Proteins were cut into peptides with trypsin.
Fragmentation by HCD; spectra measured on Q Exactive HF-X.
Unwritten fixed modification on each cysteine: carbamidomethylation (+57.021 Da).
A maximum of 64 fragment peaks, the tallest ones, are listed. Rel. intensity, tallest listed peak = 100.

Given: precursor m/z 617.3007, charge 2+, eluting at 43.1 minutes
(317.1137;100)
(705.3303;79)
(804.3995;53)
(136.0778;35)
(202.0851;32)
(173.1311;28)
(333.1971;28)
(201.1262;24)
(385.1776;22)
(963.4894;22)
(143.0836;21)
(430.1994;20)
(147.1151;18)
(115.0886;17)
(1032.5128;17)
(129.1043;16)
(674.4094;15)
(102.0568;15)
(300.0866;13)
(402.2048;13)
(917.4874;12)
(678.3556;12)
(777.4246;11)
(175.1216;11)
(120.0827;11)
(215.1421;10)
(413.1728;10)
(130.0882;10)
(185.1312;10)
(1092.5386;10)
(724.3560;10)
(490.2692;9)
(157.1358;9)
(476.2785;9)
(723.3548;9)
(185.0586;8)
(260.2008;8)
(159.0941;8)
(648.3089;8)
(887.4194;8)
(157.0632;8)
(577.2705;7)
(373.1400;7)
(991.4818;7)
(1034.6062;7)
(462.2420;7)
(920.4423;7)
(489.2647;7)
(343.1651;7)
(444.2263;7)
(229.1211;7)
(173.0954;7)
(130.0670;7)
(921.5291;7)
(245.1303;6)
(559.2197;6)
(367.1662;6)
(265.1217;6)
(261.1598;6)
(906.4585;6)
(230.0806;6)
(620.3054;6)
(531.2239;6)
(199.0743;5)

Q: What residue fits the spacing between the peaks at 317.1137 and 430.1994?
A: The peaks are 113.0857 apart, matching leucine or isoleucine (L/I) with residue mass 113.0841.

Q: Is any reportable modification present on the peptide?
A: No, nothing to report.

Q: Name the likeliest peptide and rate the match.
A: SNDLVGADEWK (prob. 0.99)

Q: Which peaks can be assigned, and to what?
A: 317.1137 b3 | 705.3303 y6 | 804.3995 y7 | 202.0851 b2 | 333.1971 y2 | 201.1262 int DL-CO | 430.1994 b4 | 147.1151 y1 | 1032.5128 y9 | 129.1043 y1-H2O | 102.0568 imm(E) | 300.0866 b3-NH3 | 402.2048 a4 | 917.4874 y8 | 413.1728 b4-NH3 | 130.0882 y1-NH3 | 185.0586 b2-NH3 | 159.0941 imm(W) | 648.3089 y5 | 577.2705 y4 | 373.1400 int GADE | 462.2420 y3 | 343.1651 int NDL | 444.2263 y3-H2O | 229.1211 int DL | 230.0806 int ND